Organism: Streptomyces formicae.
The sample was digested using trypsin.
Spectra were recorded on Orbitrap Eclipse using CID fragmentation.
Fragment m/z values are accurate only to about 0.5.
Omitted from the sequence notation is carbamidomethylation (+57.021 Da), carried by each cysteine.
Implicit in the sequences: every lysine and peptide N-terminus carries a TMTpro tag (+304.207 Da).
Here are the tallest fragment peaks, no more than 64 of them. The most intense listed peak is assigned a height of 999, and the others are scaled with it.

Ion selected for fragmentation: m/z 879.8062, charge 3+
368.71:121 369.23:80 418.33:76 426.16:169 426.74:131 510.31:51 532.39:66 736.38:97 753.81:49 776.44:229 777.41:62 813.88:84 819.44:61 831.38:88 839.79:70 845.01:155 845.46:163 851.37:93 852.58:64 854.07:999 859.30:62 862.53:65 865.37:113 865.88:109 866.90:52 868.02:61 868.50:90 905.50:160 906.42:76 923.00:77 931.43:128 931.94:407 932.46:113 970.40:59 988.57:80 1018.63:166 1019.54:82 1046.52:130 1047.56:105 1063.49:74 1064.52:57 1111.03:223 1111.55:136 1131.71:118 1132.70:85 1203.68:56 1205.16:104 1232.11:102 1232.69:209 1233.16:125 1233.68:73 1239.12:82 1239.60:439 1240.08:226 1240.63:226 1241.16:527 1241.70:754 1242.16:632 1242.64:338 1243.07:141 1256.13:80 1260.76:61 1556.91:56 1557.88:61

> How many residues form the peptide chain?
Number of residues: 20.

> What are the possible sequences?
ITAADELIQTTLPDDEYLRR, probability 0.99

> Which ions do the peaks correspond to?
368.71 y5++, 418.33 b1, 426.16 y6++ or y3-H2O, 532.39 y8++, 736.38 y5, 753.81 y12++, 776.44 b5, 777.41 b5 13C, 851.37 y6, 905.50 b6, 906.42 b6 13C, 931.94 y15++, 1018.63 b7, 1019.54 b7 13C, 1046.52 y8-NH3, 1047.56 y8-NH3 13C, 1063.49 y8, 1064.52 y8 13C, 1111.03 y19++, 1131.71 b8, 1132.70 b8 13C, 1232.11 b19++, 1241.70 b9-H2O, 1556.91 b12-H2O, 1557.88 b12-NH3

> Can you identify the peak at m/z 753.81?
Peak at m/z 753.81, assigned y12++: the last 12 residues (QTTLPDDEYLRR), charge 2+.

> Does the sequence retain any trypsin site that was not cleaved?
Count: 1. Location: after R19.

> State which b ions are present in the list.
b1, b5, b6, b7, b8 and b19.